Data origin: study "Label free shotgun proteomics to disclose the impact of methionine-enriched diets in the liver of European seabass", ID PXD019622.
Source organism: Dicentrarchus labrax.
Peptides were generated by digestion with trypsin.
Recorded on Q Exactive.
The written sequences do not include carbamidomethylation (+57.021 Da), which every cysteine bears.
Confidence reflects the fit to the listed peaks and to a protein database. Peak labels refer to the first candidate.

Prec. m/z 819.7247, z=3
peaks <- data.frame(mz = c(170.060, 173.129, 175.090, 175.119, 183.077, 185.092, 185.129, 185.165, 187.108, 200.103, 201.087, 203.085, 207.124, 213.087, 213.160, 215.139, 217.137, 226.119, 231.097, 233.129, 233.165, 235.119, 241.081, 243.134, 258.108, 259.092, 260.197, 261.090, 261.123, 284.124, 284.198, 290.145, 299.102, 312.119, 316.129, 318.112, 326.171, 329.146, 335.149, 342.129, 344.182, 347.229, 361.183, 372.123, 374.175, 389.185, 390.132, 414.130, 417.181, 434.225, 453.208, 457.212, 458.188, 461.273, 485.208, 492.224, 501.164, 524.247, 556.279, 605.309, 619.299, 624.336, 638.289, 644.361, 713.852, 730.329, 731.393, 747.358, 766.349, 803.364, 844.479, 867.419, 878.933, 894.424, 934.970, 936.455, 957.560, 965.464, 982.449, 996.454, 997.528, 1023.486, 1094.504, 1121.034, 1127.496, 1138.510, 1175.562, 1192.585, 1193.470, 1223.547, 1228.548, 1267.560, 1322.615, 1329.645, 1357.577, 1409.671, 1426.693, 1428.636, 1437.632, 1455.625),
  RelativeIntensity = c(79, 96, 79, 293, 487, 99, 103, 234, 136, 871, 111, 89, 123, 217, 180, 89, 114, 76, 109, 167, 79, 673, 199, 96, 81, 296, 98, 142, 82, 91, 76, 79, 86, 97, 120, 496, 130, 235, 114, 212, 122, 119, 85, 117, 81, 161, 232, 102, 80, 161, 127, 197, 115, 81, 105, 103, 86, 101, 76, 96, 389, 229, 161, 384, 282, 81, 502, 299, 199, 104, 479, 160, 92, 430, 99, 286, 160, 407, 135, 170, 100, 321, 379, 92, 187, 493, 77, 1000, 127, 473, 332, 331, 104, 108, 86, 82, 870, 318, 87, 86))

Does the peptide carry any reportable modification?
The answer is no.

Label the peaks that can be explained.
260.197 [y2]; 347.229 [y3]; 461.273 [y4]; 624.336 [y5]; 867.419 [y7]; 982.449 [y8]; 1192.585 [y10]; 1329.645 [y11]; 1426.693 [y12]; 713.852 [y12 2+]; 934.970 [y16 2+]; 200.103 [b2]; 329.146 [b3]; 458.188 [b4]; 361.183 [y6-H2O 2+]; 1175.562 [y10-NH3]; 1409.671 [y12-NH3]; 183.077 [b2-NH3]; 312.119 [b3-NH3]; 326.171 [int PLD]; 344.182 [int IET]; 372.123 [int EEM-H2O]; 374.175 [int EMI]; 390.132 [int EEM]

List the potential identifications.
1. AQEEMIETVPHPLDQDYNSLK, 99%

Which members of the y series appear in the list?
y2, y3, y4, y5, y7, y8, y10, y11, y12 and y16.

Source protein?
Poly [ADP-ribose] polymerase (A0A8C4HLW6), residues 279 to 299 (not unique: other genes encoding it, 1).

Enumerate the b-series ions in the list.
b2, b3 and b4.